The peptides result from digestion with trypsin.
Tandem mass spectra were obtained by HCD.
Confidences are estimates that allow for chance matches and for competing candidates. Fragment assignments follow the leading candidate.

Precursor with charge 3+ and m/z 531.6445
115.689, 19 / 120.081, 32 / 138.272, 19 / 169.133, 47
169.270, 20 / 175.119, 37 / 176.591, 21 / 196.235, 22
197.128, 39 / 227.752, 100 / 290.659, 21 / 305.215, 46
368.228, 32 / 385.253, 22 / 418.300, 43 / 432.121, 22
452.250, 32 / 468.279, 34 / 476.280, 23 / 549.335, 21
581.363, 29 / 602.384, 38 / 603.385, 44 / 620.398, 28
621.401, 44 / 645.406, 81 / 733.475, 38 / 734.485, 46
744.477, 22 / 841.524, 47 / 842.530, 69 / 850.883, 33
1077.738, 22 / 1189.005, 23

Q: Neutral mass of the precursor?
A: (m/z − 1.00728) × 3 = 1591.912 Da.

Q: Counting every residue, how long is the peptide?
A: The peptide is 12 residues long.

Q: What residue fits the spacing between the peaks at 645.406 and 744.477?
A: Gap: 99.071 | Match: valine (V) | Residue mass: 99.068

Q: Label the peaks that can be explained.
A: 120.081 = Imm-F, 175.119 = y1, 305.215 = whole tag, 368.228 = y3-NH3, 385.253 = y3, 452.250 = b1, 645.406 = y5, 744.477 = y6, 841.524 = y7

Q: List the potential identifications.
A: {"[TMTpro]-M[Oxidation]AGATPVFIPLR": "99%"}